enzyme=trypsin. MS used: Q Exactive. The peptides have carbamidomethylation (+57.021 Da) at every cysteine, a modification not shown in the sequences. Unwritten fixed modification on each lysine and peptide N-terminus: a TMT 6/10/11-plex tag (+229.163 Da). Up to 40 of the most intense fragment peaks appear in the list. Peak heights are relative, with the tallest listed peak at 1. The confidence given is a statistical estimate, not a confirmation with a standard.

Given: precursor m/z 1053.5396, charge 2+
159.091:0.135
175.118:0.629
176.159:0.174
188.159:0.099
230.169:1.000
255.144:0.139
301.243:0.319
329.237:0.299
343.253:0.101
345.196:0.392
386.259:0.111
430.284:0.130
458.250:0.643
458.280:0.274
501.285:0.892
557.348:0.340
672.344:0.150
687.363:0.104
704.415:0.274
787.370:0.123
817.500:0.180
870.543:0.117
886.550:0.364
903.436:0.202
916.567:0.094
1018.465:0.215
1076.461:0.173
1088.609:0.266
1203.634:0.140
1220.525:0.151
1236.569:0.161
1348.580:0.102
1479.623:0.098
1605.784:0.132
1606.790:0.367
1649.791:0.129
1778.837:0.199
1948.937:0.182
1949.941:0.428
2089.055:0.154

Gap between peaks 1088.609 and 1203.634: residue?
Difference 115.025, in line with aspartate (D) (residue mass 115.027).

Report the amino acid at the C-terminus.
Arginine, i.e. R.

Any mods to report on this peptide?
No, none to report.

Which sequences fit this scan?
VGDWTDDSDQMILILR
Posterior probability: 99%

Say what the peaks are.
Imm-W at 159.091 | y1 at 175.118 | whole tag at 230.169 | a1 at 301.243 | b1 at 329.237 | b2 at 386.259 | b3 at 501.285 | b4 at 687.363 | y7 at 886.550 | b6 at 903.436 | b7 at 1018.465 | y9 at 1088.609 | y10 at 1203.634 | b9 at 1220.525 | b10 at 1348.580 | b11 at 1479.623 | y13 at 1605.784

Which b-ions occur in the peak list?
b1, b2, b3, b4, b6, b7, b9, b10 and b11.